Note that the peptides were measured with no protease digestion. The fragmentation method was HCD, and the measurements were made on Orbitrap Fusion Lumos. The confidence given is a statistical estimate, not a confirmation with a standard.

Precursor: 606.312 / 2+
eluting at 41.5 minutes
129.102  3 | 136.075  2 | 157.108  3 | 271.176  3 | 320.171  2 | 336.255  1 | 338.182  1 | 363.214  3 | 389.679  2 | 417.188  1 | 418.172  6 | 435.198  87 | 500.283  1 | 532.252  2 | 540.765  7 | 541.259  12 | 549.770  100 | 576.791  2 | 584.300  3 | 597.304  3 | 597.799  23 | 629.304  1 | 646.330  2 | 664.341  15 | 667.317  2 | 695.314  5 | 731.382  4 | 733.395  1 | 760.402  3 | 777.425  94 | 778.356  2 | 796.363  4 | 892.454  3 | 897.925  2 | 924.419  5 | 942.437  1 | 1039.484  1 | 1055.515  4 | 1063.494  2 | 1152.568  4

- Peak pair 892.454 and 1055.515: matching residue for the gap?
  Observed 163.061, residue mass 163.063, matched to tyrosine (Y).

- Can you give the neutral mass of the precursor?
  Neutral mass = 2 × (m/z − 1.00728) = 1210.609 Da.

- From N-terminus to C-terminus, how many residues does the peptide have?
  Its length is 9 residues.

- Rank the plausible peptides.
  #1 RYDPYTQRI (prob. 99%)

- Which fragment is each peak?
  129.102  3 ? | 136.075  2 imm(Y) | 157.108  3 ? | 271.176  3 y2-NH3 | 320.171  2 b2 | 336.255  1 ? | 338.182  1 ? | 363.214  3 ? | 389.679  2 b6-H2O++ | 417.188  1 b3-H2O | 418.172  6 b3-NH3 | 435.198  87 b3 | 500.283  1 y4-NH3 | 532.252  2 b4 | 540.765  7 b8++ | 541.259  12 ? | 549.770  100 ? | 576.791  2 ? | 584.300  3 ? | 597.304  3 precursor-H2O++ | 597.799  23 precursor-NH3++ | 629.304  1 ? | 646.330  2 PYTQR internal | 664.341  15 ? | 667.317  2 a5 | 695.314  5 b5 | 731.382  4 ? | 733.395  1 ? | 760.402  3 y6-NH3 | 777.425  94 y6 | 778.356  2 b6-H2O | 796.363  4 b6 | 892.454  3 y7 | 897.925  2 ? | 924.419  5 b7 | 942.437  1 ? | 1039.484  1 ? | 1055.515  4 y8 | 1063.494  2 b8-NH3 | 1152.568  4 ?

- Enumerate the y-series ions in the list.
  y6, y7 and y8.

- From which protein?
  Phenylalanine-4-hydroxylase (PAH, P00439), residues 413 to 421.

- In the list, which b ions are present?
  b2, b3, b4, b5, b6, b7 and b8.